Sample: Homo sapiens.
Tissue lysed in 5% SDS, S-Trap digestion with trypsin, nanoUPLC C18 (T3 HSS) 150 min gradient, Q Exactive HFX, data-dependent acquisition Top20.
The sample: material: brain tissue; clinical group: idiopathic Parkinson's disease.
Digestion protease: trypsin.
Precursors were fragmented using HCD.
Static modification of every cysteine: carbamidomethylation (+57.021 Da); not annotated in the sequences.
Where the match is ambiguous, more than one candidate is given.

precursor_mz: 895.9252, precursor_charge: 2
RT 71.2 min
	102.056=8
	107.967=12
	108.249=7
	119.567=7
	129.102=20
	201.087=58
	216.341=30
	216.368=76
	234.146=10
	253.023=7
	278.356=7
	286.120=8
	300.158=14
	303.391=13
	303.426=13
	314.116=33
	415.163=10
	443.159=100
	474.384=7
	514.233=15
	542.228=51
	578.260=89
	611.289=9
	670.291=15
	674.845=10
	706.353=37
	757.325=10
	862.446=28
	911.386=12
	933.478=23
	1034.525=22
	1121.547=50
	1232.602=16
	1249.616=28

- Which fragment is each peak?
  234.15: y2; 578.26: y5; 706.35: y6; 862.45: y8; 933.48: y9; 1034.53: y10; 1121.55: y11; 1249.62: y12; 674.85: y13++; 314.12: b3; 443.16: b4; 542.23: b5; 670.29: b6; 757.33: b7; 129.10: y1-H2O; 1232.60: y12-NH3; 911.39: b9-H2O; 286.12: a3; 415.16: a4; 514.23: a5; 201.09: int. AE; 102.06: immonium E

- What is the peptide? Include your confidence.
  [-17.0265]-QMAEVQSTAGVKPSCSK (99%)

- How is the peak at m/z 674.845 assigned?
  That's y13++ at m/z 674.845, in other words the last 13 residues (VQSTAGVKPSCSK), charge 2+.

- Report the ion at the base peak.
  Peak at m/z 443.159, assigned b4: the first 4 residues (QMAE), charge 1+.

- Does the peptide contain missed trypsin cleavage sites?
  The peptide contains none.

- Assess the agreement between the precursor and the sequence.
  Calc. m/z 895.9242, error +1.1 ppm.